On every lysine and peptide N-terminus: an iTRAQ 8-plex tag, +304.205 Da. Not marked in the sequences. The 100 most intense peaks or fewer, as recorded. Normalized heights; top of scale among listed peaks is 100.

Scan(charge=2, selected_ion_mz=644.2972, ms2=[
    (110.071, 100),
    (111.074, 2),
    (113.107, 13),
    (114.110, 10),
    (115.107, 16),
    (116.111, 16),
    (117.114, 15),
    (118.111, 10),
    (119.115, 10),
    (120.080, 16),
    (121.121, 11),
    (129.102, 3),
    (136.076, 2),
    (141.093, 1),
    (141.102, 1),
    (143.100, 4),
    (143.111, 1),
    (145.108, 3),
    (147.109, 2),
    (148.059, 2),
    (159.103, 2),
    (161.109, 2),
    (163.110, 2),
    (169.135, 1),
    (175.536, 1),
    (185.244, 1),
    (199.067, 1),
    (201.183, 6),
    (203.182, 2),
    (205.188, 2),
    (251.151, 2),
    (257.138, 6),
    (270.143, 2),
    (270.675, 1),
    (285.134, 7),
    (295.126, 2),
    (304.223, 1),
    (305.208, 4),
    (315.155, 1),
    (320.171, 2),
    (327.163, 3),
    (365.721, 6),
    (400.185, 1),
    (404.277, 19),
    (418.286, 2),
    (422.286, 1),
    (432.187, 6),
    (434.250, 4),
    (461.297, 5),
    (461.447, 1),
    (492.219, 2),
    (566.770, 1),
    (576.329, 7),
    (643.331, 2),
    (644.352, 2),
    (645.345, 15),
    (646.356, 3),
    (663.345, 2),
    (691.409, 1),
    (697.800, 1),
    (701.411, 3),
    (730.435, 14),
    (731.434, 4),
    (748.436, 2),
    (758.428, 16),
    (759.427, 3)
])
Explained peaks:
- 110.071: imm. H
- 111.074: imm. H iso1
- 113.107: reporter
- 114.110: reporter
- 115.107: reporter
- 116.111: reporter
- 117.114: reporter
- 118.111: reporter
- 119.115: reporter
- 121.121: reporter
- 148.059: y1
- 257.138: internal HF-28
- 285.134: internal HF
- 295.126: y2
- 305.208: tag ion
- 404.277: b1
- 432.187: y3
- 461.297: b2
- 576.329: b3
- 758.428: b5-98
- 759.427: b5-98 iso1
Likeliest peptide: VGDS[+79.9663]LHFE 99%
Modifications: phosphorylation on S4
Elemental formula: C47[13C]7H83N13[15N]O20P
Calculated monoisotopic mass: 1286.5851 Da
Matched intensity: 67%
Backbone bonds with an ion: 6 of 7
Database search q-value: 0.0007
From protein: Uncharacterized protein (PTTT1_LOCUS48414, A0A8J9SW48)
Order not shown by the fragments: S4-L5

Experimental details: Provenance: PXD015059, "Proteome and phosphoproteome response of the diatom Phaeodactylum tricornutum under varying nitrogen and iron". This one is from Phaeodactylum tricornutum. Experimental condition: material: cells. Peptides were produced with trypsin as the protease. Measured on LTQ Orbitrap Velos.